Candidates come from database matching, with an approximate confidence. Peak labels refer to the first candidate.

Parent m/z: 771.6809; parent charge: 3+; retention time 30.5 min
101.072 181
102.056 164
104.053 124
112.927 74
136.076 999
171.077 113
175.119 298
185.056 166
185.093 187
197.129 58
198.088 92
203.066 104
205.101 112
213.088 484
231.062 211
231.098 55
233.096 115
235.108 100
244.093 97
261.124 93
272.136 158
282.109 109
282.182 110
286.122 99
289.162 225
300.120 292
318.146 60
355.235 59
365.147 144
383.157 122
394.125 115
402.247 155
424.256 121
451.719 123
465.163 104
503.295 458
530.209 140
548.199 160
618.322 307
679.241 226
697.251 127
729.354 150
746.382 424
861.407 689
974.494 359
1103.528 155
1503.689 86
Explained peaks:
175.119	y1
289.162	y2
402.247	y3
503.295	y4
618.322	y5
746.382	y6
861.407	y7
974.494	y8
1103.528	y9
1503.689	y13
231.062	b2
394.125	b3
465.163	b4
697.251	b6
272.136	y2-NH3
729.354	y6-NH3
548.199	b5-H2O
679.241	b6-H2O
203.066	a2
185.093	int(PD-CO)
205.101	int(TM-CO)
213.088	int(PD)
231.098	int(TE)
233.096	int(TM)
235.108	int(YA)
244.093	int(DQ)
282.109	int(PDS-H2O)
300.120	int(PDS)
530.209	int(PDSTE)
101.072	imm. Q
102.056	imm. E
104.053	imm. M
136.076	imm. Y
Best candidate: N(deam)DYATMLPDSTEIDQDTINR
ID confidence: firm, 98%
Competing matches: none close
PTMs: deamidation on N1; Calculated monoisotopic mass: 2312.0114 Da; Precursor error: +4.1 ppm; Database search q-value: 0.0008; Source protein: Collagen alpha-2(VI) chain (COL6A2, P12110); Residues: 214-233; Order taken from the database: N1-D2, T5-M6, P8-T11

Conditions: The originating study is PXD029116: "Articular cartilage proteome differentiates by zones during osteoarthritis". The sample originates from Homo sapiens. Protein digestion was performed with trypsin. Measurements were performed with Q Exactive as the instrument.